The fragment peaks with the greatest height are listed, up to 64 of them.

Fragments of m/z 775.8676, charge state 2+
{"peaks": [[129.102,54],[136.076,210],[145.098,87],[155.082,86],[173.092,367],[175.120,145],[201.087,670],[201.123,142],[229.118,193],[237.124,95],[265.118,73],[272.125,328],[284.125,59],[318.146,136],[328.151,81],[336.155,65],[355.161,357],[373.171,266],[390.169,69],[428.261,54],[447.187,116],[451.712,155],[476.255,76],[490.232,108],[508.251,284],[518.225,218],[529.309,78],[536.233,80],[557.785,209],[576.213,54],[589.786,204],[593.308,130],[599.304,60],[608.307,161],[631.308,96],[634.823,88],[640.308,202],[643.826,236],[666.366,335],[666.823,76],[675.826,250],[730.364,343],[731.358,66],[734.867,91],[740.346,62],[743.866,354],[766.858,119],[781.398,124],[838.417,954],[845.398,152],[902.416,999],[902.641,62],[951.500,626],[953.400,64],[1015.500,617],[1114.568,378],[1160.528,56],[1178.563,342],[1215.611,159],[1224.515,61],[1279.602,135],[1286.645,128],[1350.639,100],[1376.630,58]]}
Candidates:
- AEATYLGDHTM(ox)AVR, probability 99%
Chemical formula: C65H103N19O23S; Calculated monoisotopic mass: 1549.7195 Da; Mass error: +0.7 ppm; Explained intensity: 88%; Cleavages seen: 10 of 13; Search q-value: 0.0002; Source protein: Cytochrome c oxidase subunit 3 (COX3, P00420); Residues: 71-84; Species: Saccharomyces cerevisiae; Precursor neutral mass: 1549.721 Da; Peptide ends: one end was not made by the enzyme; Residues the ladder does not order: T10-V13
Labelled peaks: Y immonium at 136.08 | a2+ at 173.09 | y1+ at 175.12 | b2+ at 201.09 | internal TY-CO at 237.12 | internal TY at 265.12 | b3+ at 272.13 | internal M(ox)AV at 318.15 | internal ATY at 336.16 | b4-H2O+ at 355.16 | b4+ at 373.17 | y4-CH4SO+ at 428.26 | y8++ at 451.71 | y9-CH4SO++ at 476.26 | y9++ at 508.25 | b5-H2O+ at 518.23 | y5-CH4SO+ at 529.31 | b5+ at 536.23 | y10-CH4SO++ at 557.79 | y10++ at 589.79 | y5+ at 593.31 | y11-CH4SO++ at 608.31 | b6-H2O+ at 631.31 | y11++ at 640.31 | y12-CH4SO++ at 643.83 | y6-CH4SO+ at 666.37 | y12-H2O++ at 666.82 | y12++ at 675.83 | y6+ at 730.36 | y13++ at 740.35 | precursor-CH4SO++ at 743.87 | precursor-H2O++ at 766.86 | y7-CH4SO+ at 781.40 | y8-CH4SO+ at 838.42 | y7+ at 845.40 | y8+ at 902.42 | y9-CH4SO+ at 951.50 | y9+ at 1015.50 | y10-CH4SO+ at 1114.57 | y10+ at 1178.56 | y11-CH4SO+ at 1215.61 | y11+ at 1279.60 | y12-CH4SO+ at 1286.65 | y12+ at 1350.64 | b13+ at 1376.63

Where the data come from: Sample organism: Saccharomyces cerevisiae. Recorded for this sample: material: mitochondria. The digest was prepared with trypsin. What were the spectra measured on? Orbitrap Exploris 480.